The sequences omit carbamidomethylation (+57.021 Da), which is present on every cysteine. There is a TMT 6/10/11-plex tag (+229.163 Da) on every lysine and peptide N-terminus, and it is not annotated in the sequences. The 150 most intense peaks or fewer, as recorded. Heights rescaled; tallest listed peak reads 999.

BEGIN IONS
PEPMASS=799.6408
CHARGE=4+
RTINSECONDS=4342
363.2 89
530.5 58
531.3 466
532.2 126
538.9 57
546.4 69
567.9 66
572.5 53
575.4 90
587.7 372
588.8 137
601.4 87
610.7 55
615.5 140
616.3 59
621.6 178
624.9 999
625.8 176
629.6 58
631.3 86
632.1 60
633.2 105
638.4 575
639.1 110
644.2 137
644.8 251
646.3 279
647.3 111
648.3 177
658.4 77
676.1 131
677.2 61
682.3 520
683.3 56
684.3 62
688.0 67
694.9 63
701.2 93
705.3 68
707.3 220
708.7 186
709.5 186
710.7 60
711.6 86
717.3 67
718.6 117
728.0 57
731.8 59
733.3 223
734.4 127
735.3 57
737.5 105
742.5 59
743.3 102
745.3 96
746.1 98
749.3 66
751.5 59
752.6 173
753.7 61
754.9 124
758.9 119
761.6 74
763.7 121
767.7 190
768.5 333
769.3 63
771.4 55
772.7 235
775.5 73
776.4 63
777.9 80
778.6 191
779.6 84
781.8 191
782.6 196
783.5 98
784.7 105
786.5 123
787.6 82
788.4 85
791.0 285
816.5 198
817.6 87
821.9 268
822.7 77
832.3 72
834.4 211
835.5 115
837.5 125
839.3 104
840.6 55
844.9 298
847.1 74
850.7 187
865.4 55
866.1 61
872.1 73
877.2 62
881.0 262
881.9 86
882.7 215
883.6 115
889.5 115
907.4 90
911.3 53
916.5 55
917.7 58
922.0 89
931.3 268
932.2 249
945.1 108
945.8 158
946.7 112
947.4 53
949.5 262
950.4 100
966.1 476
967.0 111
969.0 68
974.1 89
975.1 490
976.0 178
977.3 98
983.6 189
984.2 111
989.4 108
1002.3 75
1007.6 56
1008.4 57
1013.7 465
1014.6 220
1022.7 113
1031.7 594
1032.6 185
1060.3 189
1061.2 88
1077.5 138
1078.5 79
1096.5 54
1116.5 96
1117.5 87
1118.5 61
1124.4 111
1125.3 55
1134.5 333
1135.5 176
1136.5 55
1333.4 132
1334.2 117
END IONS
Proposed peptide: GKEESCVPASQETSLGQDTSDPASTR (prob. 0.99)
PTMs: only the fixed ones | Chemical formula: C124[13C]8H217N35[15N]2O52S | Precursor mass error: -1.9 ppm | Matched intensity: 28% | Backbone bonds with an ion: 13 of 25 | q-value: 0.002 | From protein: A-kinase anchor protein 1, mitochondrial (Akap1, O08715) | Protein's organism: Mus musculus | Neutral mass: 3194.534 Da | Order taken from the database: G1-C6, P8-S10, Q11-E12, T13-S14, P22-A23, S24-R26
Interpreted peaks: 363.2 y(3), 531.3 y(5), 532.2 y(5) isotope, 575.4 b(6)++, 624.9 b(7)++, 646.3 y(6), 647.3 y(6) isotope, 718.6 y(14)++, 733.3 y(7), 734.4 y(7) isotope, 752.6 b(10)++, 834.4 y(8), 835.5 y(8) isotope, 847.1 y(16)++, 881.0 b(12)++, 949.5 y(9), 950.4 y(9) isotope, 975.1 b(14)++, 1031.7 b(15)++, 1060.3 b(16)++, 1077.5 y(10), 1078.5 y(10) isotope, 1116.5 y(11)-H2O, 1124.4 b(17)++, 1134.5 y(11), 1135.5 y(11) isotope, 1333.4 b(21)++

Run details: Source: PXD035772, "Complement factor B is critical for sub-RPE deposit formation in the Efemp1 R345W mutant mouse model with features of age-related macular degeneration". Organism: Mus musculus. The study tests whether alternative complement pathway factor B (Cfb) is needed for sub-RPE deposit formation in Efemp1 R345W knock-in mice, a model with features of age-related macular degeneration. Eye proteomes from aged mice of different genotypes were compared by TMT11 multiplexed quantitative proteomics. All runs are fractions of one pooled labelled sample. Peptides were produced with trypsin as the protease. Peptides were fragmented with CID and the spectra were recorded on Orbitrap Fusion Lumos. Expect fragment mass errors of up to 0.5 m/z.